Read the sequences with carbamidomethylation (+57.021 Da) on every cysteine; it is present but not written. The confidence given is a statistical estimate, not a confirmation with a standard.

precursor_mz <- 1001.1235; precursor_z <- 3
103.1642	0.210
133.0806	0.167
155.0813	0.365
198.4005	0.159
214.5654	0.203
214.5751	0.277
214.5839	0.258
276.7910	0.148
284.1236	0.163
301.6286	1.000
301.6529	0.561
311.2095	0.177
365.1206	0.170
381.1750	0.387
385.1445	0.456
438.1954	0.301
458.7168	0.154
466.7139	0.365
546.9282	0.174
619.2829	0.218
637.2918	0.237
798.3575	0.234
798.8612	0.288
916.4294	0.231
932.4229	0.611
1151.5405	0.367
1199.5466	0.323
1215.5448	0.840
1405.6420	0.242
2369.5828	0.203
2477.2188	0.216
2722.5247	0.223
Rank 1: GPPGPSGSPGPQGFQGPPGEPGEP(+15.99)GSSGAMGPR at M+1 (low) / GPPGPSGSPGPQGFQGPPGEPGEPGSSGAM(+15.99)GPR at M+1 (very low)
Neutral mass: 3000.349 Da (M+1 peak)
What each peak is for the first candidate:
932.4229	y10+
466.7139	y10++
1215.5448	y13+
798.3575	y17++
155.0813	b2+
637.2918	b8+
1405.6420	b16+
619.2829	b8-H2O+
284.1236	internal-PGE
381.1750	internal-PPGE
438.1954	internal-PGEPG
798.8612	y17++ isotope

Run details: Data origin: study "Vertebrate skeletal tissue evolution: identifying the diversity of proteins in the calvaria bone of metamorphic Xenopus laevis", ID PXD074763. The sample under study is from Xenopus laevis. The sample: material: calvaria bone (frontoparietal); time: stage NF60 (metamorphic tadpole). Proteolysis: trypsin. Instrument: Q Exactive HF-X; fragmentation: HCD.